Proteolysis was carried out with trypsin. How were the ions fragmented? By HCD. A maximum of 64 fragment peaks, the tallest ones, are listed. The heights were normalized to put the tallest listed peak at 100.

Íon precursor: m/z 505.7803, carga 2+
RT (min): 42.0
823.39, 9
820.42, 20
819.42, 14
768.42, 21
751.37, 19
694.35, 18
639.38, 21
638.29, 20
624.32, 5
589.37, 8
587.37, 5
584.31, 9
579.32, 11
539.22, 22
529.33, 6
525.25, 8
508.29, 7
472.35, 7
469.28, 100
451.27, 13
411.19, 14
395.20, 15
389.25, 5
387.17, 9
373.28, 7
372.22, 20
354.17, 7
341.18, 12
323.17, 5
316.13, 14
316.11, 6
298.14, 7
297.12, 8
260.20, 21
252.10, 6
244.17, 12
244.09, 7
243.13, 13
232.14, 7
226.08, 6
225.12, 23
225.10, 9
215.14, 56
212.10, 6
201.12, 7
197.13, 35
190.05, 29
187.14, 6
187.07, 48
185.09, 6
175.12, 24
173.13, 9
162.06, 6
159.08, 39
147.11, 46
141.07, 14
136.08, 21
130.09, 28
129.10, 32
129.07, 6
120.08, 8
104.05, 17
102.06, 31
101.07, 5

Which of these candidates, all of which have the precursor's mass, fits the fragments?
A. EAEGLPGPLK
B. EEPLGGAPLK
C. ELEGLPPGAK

C (ELEGLPPGAK). Ion types: b and y; matched: 3 for A, 3 for B and 6 for C.

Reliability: secure
Peak assignments:
ion	m/z
y1	147.11
y4	372.22
y5	469.28
y7	639.38
y8	768.42
b2	243.13
y1-18	129.10
y1-17	130.09
y2-17	201.12
b2-18	225.12
b3-18	354.17
b4-18	411.19
a1	102.06
a2	215.14
int(PPGA)	323.17